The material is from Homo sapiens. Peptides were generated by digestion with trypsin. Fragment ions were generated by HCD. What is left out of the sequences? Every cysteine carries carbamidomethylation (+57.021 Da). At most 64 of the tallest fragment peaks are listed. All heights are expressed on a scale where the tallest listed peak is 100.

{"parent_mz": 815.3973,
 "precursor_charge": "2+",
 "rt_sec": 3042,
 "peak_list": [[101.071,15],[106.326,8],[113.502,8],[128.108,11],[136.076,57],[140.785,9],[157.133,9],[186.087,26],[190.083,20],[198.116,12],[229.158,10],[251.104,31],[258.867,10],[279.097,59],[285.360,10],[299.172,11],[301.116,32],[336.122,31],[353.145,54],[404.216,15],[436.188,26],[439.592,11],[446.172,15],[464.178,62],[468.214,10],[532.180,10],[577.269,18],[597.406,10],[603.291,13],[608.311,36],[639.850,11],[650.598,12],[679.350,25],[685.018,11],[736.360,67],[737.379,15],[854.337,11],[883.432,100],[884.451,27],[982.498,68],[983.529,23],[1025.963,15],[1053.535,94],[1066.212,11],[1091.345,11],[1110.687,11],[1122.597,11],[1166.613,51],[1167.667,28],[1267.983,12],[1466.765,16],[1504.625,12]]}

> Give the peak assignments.
404.22 y3 +QEK; 608.31 y5 +GF; 679.35 y6 +A; 736.36 y7 +G; 883.43 y8 +F; 982.50 y9 +V; 1053.54 y10 +A; 1166.61 y11 +I; 279.10 b2 +YD; 336.12 b3 +G; 464.18 b4 +Q; 577.27 b5 +I; 446.17 b4-H2O; 251.10 a2; 186.09 int. GQ; 299.17 int. GQI; 301.12 int. DGQ; 101.07 imm(Q); 136.08 imm(Y)

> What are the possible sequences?
#1 YDGQIAVFGAGFQEK | very strong